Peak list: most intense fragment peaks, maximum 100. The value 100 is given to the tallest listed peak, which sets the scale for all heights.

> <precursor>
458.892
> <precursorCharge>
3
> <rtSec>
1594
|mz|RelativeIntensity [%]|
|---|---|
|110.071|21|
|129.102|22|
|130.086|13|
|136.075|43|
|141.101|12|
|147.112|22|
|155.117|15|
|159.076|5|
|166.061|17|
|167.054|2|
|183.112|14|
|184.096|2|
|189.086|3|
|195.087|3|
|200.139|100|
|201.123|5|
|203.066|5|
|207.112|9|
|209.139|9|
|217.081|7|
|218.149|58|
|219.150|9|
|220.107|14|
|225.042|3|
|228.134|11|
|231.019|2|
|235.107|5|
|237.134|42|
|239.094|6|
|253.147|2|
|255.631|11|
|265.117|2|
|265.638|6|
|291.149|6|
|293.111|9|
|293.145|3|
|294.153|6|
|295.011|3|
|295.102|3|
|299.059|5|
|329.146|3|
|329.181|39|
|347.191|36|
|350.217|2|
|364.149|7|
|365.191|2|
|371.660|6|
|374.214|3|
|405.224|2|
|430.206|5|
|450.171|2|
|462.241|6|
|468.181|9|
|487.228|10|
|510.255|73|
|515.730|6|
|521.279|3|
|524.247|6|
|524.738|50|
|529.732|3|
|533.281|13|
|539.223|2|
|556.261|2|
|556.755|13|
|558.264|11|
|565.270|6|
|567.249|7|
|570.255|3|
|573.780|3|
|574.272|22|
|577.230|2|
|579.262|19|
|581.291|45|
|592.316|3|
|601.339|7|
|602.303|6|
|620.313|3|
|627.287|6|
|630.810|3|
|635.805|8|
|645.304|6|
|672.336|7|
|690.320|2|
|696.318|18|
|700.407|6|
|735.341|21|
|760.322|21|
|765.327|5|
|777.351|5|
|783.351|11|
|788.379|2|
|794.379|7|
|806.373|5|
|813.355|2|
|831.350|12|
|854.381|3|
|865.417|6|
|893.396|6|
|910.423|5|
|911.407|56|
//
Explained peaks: 110.071 imm(H) | 129.102 y_1-H2O | 130.086 y_1-NH3 | 136.075 imm(Y) | 147.112 y_1 | 159.076 internal AS | 195.087 internal HG | 200.139 a_2 | 201.123 y_2-NH3 | 203.066 internal SN[Deamidated] | 207.112 internal AY-CO | 209.139 internal VH-CO | 218.149 y_2 | 228.134 b_2 | 235.107 internal AY | 237.134 internal VH | 255.631 y_4 2+ | 265.117 internal YE-CO | 291.149 y_5 2+ | 293.111 internal YE | 294.153 internal VHG | 329.181 y_3-H2O | 347.191 y_3 | 350.217 internal IVH | 364.149 internal AYE | 365.191 internal VHGA | 510.255 y_4 | 515.730 y_10-H2O 2+ | 521.279 b_5 | 524.738 y_10 2+ | 565.270 y_11-H2O 2+ | 570.255 b_11-H2O 2+ | 574.272 y_11 2+ | 579.262 b_11 2+ | 581.291 y_5 | 592.316 b_6 | 630.810 y_12 2+ | 696.318 y_6 | 777.351 b_8-NH3 | 783.351 y_7 | 794.379 b_8 | 854.381 y_8 | 865.417 b_9 | 893.396 y_9-H2O | 911.407 y_9
Peptide call: NIVHGASN[Deamidated]AYEAK (confidence 0.99)
Mods: deamidation on N8; Chemical formula: C59H91N17O21; Calculated mass: 1373.6575 Da; Matched intensity: 70%; Bond coverage: 12 of 12

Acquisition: This one is from Homo sapiens. Protein digestion was performed with trypsin. Fragmentation | HCD.